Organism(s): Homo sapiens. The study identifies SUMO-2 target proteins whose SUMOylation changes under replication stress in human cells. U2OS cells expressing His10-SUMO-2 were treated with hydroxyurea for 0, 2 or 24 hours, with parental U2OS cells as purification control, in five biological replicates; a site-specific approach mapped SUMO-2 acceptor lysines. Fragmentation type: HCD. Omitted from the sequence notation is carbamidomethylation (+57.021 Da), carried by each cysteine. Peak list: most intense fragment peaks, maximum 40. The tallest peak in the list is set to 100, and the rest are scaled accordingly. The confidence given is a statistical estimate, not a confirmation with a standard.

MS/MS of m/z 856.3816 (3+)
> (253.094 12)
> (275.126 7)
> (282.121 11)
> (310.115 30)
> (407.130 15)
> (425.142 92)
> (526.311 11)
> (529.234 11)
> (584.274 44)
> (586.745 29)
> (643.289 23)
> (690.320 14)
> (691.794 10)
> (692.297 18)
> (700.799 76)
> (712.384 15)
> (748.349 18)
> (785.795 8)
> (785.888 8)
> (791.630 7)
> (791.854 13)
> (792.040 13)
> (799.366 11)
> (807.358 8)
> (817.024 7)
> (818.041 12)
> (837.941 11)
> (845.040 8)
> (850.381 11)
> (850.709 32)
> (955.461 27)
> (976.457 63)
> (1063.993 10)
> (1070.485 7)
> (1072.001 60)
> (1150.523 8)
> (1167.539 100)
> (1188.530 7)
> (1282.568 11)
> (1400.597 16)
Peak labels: 526.311 is y4, 955.461 is y8, 1070.485 is y9, 1167.539 is y10, 584.274 is y10++, 1282.568 is y11, 1072.001 is y19++, 818.041 is y22+++, 310.115 is b3, 425.142 is b4, 529.234 is b10++, 586.745 is b11++, 643.289 is b12++, 1400.597 is b13, 700.799 is b13++, 1150.523 is y10-NH3, 407.130 is b4-H2O, 691.794 is b13-H2O++, 282.121 is a3, 850.381 is prec-H2O+++, 850.709 is prec-NH3+++, 253.094 is internal-HD
Proposed sequence: N[+0.9840]GHDPGRGHQDLDPDNEGELRHT (confidence 90%)
PTMs: deamidation on N1 | Elemental formula: C103H155N37O41 | Theoretical neutral mass: 2566.1181 Da | Neutral mass: 2566.123 Da | Order taken from the database: G2-H3, P5-Q10, N16-E19, L20-T23